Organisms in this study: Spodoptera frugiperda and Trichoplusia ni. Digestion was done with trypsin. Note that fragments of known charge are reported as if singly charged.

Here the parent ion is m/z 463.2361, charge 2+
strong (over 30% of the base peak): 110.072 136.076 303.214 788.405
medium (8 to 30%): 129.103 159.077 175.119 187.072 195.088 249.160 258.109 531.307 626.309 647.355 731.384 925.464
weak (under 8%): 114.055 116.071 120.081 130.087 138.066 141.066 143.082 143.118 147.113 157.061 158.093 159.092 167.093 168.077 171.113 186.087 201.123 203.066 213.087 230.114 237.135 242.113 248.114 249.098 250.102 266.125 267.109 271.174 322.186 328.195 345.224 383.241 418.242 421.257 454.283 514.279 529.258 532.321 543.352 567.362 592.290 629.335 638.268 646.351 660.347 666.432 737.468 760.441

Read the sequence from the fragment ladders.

The precursor at m/z 463.2361 with charge 2+ has a neutral mass of 924.458 Da.

y series, C-terminal residue first, counted from water plus a proton (19.018):
y1 175.119: +156.101 = R
y3 345.224: +170.105 = possibly A + V, or G + L/I
y4 531.307: +186.083 = W
y5 660.347: +129.040 = E
y6 731.384: +71.037 = A
y7 788.405: +57.021 = G
Gap from the last y ion to MH+: 137.06 = H

b ions read from the N-terminal end; the starting point is a proton (1.007):
b2 195.088: +194.081 = possibly G + H
b3 266.125: +71.037 = A
b? 638.268: +372.143 = a mass that would fit W + W
What remains between the final b ion and the whole peptide (MH+, less water)? 269.19 = possibly L/I + R

Between the cleavages of b 638.268 and y 345.224, by the precursor mass: 57.02 = G
Between the cleavages of b 638.268 and y 175.119, by the precursor mass: 113.09 = L/I

The sequence assigned to this spectrum is HGAEWGIR, and its computed mass is 924.457 Da. These steps cannot tell L from I.

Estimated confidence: near certain, 99%
Explained peaks: 110.072: Imm-H | 143.118: int GI-CO | 158.093: y1-NH3 | 159.092: Imm-W | 167.093: a2 | 171.113: int GI | 175.119: y1 | 195.088: b2 | 248.114: b3-H2O | 258.109: int GAE | 266.125: b3 | 271.174: y2-NH3 | 328.195: y3-NH3 | 345.224: y3 | 514.279: y4-NH3 | 531.307: y4 | 638.268: b6 | 660.347: y5 | 731.384: y6 | 788.405: y7 | 925.464: precursor